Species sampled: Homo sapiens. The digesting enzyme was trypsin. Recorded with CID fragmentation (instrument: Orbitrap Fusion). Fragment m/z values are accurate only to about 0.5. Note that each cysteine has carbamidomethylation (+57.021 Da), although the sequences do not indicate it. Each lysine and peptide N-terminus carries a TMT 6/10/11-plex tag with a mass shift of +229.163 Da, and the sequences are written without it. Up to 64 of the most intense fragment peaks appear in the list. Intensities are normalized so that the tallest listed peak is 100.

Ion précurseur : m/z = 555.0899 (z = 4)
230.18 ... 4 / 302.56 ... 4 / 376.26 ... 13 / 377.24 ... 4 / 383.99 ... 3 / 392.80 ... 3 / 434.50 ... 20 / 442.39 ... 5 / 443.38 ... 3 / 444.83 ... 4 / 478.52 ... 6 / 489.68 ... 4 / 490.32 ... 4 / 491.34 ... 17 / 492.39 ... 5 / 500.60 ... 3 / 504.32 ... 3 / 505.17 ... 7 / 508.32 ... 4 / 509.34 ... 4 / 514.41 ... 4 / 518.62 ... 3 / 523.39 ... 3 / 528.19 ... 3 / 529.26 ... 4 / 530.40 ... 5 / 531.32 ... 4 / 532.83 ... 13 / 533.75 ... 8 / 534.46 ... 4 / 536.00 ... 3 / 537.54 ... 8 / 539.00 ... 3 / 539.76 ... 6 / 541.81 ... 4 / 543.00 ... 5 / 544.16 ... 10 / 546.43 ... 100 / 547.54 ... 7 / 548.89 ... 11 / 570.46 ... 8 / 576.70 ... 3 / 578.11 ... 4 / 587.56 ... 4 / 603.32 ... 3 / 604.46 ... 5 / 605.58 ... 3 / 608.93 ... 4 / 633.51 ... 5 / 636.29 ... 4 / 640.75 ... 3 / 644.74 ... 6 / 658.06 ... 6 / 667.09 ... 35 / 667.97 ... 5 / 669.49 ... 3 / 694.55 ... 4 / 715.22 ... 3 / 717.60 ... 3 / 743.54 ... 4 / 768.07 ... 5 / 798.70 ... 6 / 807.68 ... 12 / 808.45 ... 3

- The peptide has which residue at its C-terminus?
  K, that is, lysine.

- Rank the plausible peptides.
  VLLQTTPPHVIGQLDK (prob. 0.99)

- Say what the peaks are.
  y1 (376.26) | y2 (491.34) | y3 (604.46) | y10(2+) (667.09) | b2 (442.39) | b13(2+) (807.68) | y1 iso1 (377.24) | y2 iso1 (492.39)

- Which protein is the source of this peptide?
  Zinc transporter 6 (SLC30A6, Q6NXT4), residues 253 to 268.